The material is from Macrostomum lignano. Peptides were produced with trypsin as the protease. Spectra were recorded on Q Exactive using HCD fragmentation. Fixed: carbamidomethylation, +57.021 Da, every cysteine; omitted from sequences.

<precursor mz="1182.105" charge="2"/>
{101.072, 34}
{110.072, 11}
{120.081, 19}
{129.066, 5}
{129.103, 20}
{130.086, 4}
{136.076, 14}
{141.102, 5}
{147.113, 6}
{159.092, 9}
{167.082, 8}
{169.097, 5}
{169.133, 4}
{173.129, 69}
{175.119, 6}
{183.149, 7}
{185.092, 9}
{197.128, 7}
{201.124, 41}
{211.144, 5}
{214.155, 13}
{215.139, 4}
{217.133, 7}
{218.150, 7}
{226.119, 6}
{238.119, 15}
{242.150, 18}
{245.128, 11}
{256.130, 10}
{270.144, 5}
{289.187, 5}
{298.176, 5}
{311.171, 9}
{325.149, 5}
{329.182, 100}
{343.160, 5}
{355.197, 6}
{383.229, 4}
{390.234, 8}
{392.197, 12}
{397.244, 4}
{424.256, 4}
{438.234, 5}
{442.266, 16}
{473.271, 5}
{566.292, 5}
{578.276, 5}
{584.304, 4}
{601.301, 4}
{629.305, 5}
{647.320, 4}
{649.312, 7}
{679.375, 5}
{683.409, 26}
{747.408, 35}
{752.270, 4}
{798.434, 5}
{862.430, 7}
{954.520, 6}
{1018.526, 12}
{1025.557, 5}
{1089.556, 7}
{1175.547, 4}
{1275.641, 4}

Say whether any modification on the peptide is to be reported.
Yes. Mods: oxidation on M18.

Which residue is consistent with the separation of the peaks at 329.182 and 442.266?
The spacing comes out at 113.084. That corresponds to leucine or isoleucine (L/I), residue mass 113.084.

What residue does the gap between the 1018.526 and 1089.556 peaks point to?
The gap amounts to 71.030; the matching residue is alanine (A) at residue mass 71.037.

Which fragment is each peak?
mz,ion
147.11,y1 +K
218.15,y2 +A
289.19,y3 +A
390.23,y4 +T
747.41,y7 +PLM(ox)
862.43,y8 +D
1018.53,y10 +GV
1089.56,y11 +A
1275.64,y12 +W
201.12,b2 +SI
329.18,b3 +Q
442.27,b4 +L
129.10,y1-H2O
130.09,y1-NH3
473.27,y5-CH4SO
683.41,y7-CH4SO
798.43,y8-CH4SO
954.52,y10-CH4SO
1025.56,y11-CH4SO
311.17,b3-H2O
424.26,b4-H2O
679.38,b7-H2O
173.13,a2
129.07,int. AG
141.10,int. AP-CO
167.08,int. PS-H2O
169.10,int. AP
183.15,int. LP-CO
185.09,int. PS
211.14,int. LP
214.16,int. IQ-CO
217.13,int. PF-CO
238.12,int. PSA-H2O
242.15,int. IQ
245.13,int. PF
256.13,int. PSA
298.18,int. LPS
343.16,int. AGVD
392.20,int. PFF
578.28,int. PFFW
601.30,int. PLM(ox)TAA
647.32,int. PSAPFF
649.31,int. PFFWA
101.07,imm Q
120.08,imm F
159.09,imm W

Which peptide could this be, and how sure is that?
SIQLPSAPFFWAGVDPLM(ox)TAAK
Probability correct: 99%

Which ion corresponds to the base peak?
m/z 329.182 = b3; the first 3 residues (SIQ), charge 1+.